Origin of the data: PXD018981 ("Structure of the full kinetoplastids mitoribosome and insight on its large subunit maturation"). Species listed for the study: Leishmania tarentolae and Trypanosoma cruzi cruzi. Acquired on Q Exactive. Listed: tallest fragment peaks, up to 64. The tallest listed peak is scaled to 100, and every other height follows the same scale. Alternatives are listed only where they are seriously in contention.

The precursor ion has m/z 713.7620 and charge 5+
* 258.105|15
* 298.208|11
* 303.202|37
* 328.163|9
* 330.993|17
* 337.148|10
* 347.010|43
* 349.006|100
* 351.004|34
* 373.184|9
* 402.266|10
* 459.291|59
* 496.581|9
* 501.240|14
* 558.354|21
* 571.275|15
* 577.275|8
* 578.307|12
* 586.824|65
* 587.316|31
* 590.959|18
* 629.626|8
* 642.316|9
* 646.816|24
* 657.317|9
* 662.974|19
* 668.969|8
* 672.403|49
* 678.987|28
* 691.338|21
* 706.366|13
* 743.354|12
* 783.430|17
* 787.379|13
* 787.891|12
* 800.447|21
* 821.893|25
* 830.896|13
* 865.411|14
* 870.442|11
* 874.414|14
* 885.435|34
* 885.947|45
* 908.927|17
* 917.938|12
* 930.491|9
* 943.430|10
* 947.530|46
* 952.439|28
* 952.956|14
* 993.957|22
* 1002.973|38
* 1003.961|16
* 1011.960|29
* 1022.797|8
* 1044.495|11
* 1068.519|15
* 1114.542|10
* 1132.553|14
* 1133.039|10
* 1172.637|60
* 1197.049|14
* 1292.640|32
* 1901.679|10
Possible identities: {"YKLHDFSKLC[Carbamidomethyl]PPSSSSSTLQEPQFQNVGVVGK": "99%"}
Mods: carbamidomethylation on C10 | Chemical formula: C158H246N42O50S | Precursor mass error: +0.5 ppm | Matched intensity: 61% | Bonds covered: 17 of 31 | Residues the ladder does not order: Y1-D5, F6-C10, P11-S13, S17-T18, P22-Q23, V30-K32
Marked peaks:
mz,ion
303.202,y3
402.266,y4
459.291,y5
558.354,y6
672.403,y7
800.447,y8
947.530,y9
1172.637,y11
586.824,y11^2
952.956,y18^2
657.317,b5
1292.640,b10
646.816,b10^2
787.379,b13^2
830.896,b14^2
874.414,b15^2
917.938,b16^2
1011.960,b18^2
1068.519,b19^2
1132.553,b20^2
1197.049,b21^2
783.430,y8-NH3
930.491,y9-NH3
578.307,y11-NH3^2
642.316,y12-H2O^2
706.366,y13-H2O^2
501.240,b8-H2O^2
821.893,b14-H2O^2
865.411,b15-H2O^2
908.927,b16-H2O^2
952.439,b17-H2O^2
1002.973,b18-H2O^2
258.105,int(QE)
373.184,int(PQF)
587.316,y11^2 13C
787.891,b13^2 13C
1133.039,b20^2 13C